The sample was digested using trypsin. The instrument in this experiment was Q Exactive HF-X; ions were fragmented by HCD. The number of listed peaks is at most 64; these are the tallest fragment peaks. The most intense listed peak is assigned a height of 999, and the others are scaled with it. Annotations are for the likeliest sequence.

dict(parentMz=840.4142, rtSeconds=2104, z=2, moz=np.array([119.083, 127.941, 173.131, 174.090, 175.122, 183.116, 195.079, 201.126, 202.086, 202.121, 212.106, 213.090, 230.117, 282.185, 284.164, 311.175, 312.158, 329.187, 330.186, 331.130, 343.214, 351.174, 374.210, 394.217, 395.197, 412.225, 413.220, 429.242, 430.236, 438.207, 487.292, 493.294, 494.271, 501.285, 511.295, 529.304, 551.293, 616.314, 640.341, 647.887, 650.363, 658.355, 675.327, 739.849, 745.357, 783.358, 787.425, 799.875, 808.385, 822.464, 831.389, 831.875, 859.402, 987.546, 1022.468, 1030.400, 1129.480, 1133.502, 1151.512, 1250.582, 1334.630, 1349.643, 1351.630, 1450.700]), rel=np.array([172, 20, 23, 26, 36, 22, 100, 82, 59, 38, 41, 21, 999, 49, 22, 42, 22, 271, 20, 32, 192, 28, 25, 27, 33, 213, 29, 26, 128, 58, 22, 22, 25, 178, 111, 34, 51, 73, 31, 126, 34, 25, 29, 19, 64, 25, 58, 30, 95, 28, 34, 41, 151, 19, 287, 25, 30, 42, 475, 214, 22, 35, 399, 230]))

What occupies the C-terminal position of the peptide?
Arginine, i.e. R.

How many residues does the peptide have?
Residues: 15.

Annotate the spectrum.
175.122 y_1, 343.214 y_3, 501.285 y_5, 616.314 y_6, 745.357 y_7, 859.402 y_8, 1022.468 y_9, 1151.512 y_10, 1250.582 y_11, 1351.630 y_12, 1450.700 y_13, 230.117 b_2, 329.187 b_3, 430.236 b_4, 529.304 b_5, 658.355 b_6, 1133.502 y_10-H2O, 212.106 b_2-H2O, 213.090 b_2-NH3, 311.175 b_3-H2O, 312.158 b_3-NH3, 412.225 b_4-H2O, 511.295 b_5-H2O, 640.341 b_6-H2O, 202.121 a_2, 173.131 int(VT-CO), 183.116 int(VT-H2O), 201.126 int(VT), 429.242 int(VTVE)

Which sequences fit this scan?
#1 TQVTVEYNEDGTPAR	probable, 90%